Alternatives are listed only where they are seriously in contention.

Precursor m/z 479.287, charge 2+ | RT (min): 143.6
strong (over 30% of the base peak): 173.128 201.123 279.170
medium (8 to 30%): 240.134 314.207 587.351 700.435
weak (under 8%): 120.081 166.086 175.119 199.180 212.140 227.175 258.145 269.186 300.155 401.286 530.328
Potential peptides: {"GSLIGEILR": "strong, 90%"}
Modifications: none
Molecular formula: C42H76N12O13
Monoisotopic mass: 956.5655 Da
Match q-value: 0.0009
Organism: Physcomitrium patens
Stretches of unproven order: G1-L3
Matched peaks: 175.119 is y1, 240.134 is b3-H2O, 258.145 is b3, 401.286 is y3, 530.328 is y4, 587.351 is y5, 700.435 is y6

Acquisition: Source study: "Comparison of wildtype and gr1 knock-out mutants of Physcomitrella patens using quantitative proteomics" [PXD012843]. Sampled organism(s): Physcomitrium patens. Sample conditions: material: protonema; treatment: high light; time: 1 h; mixed genotypes: wild type background (plastid roGFP2 sensor line) and gr1 knockout. Protein digestion was performed with trypsin. Instrument: Q Exactive, HCD.